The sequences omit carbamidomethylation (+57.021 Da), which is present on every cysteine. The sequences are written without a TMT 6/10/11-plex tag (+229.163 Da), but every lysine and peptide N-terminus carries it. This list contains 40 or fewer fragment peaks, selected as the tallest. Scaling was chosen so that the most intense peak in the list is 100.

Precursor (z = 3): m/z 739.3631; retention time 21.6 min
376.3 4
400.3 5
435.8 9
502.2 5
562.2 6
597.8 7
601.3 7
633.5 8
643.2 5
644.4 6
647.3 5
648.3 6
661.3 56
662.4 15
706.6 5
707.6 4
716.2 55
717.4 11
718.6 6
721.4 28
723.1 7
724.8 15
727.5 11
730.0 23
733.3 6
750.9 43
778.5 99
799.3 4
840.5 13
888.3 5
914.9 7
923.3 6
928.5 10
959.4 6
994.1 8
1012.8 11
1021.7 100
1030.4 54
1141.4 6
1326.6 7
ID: no peptide assigned
Observed mass: 2215.067 Da

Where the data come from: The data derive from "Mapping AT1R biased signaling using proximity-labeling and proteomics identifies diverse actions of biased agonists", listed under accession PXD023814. Sample from Homo sapiens. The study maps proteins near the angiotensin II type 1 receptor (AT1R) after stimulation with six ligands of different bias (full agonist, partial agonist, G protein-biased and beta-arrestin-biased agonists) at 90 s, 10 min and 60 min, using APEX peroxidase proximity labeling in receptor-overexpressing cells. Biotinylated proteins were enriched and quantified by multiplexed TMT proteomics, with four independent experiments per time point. Doxycycline-induced AT1R-APEX cells, biotin-phenol/H2O2 labeling, TCA precipitation, streptavidin enrichment, LysC/trypsin on-bead digestion, SL-TMT labeling and pooling, Sep-Pak C18; Orbitrap Fusion / Fusion Lumos LC-MS/MS. Conditions of this sample: material: cells (streptavidin-enriched proximity-labeled proteins); genotype: doxycycline-inducible AT1R-APEX overexpression; extract: biotin-streptavidin enrichment; method: TMT multiplexed labeling, Orbitrap. The proteins underwent trypsin digestion. Note that fragmentation was by CID. The fragment scans are low resolution (about ±0.5 m/z).